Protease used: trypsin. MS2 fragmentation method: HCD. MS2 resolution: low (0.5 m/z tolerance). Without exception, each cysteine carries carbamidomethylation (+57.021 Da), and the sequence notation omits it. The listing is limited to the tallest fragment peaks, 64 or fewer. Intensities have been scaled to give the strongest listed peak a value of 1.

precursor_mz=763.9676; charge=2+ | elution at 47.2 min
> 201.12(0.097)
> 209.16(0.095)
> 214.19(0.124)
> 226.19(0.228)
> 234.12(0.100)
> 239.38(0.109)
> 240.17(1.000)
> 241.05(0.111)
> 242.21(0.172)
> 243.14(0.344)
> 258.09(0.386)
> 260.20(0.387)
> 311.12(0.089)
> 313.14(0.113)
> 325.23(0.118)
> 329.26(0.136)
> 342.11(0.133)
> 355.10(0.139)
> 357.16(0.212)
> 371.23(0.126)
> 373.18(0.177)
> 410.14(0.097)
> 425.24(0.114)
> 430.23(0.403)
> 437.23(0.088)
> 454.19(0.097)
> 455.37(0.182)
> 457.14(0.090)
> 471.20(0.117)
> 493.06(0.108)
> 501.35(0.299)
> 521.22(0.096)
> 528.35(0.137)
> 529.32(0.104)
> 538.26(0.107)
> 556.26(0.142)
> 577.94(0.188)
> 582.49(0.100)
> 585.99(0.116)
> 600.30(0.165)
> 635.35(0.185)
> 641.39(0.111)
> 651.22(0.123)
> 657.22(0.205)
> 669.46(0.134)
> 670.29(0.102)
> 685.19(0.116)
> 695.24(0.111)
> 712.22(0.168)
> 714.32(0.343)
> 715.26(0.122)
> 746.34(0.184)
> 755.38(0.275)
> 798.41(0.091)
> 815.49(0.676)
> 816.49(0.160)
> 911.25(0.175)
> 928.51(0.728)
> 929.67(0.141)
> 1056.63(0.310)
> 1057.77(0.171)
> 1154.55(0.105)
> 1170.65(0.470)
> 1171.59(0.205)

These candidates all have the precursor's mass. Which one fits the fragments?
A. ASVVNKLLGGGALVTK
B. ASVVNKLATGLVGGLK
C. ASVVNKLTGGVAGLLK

ASVVNKLTGGVAGLLK, candidate C.

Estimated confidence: 99%
Identified fragments: 240.17 b3-H2O, 243.14 y2-NH3, 258.09 b3, 260.20 y2, 357.16 b4, 373.18 y3, 430.23 y4, 454.19 b5-NH3, 471.20 b5, 501.35 y5, 585.99 y12++, 600.30 y6, 635.35 y13++, 657.22 y7, 714.32 y8, 715.26 y8 iso1, 798.41 y9-NH3, 815.49 y9, 816.49 y9 iso1, 928.51 y10, 929.67 y10 iso1, 1056.63 y11, 1057.77 y11 iso1, 1154.55 b13, 1170.65 y12, 1171.59 y12 iso1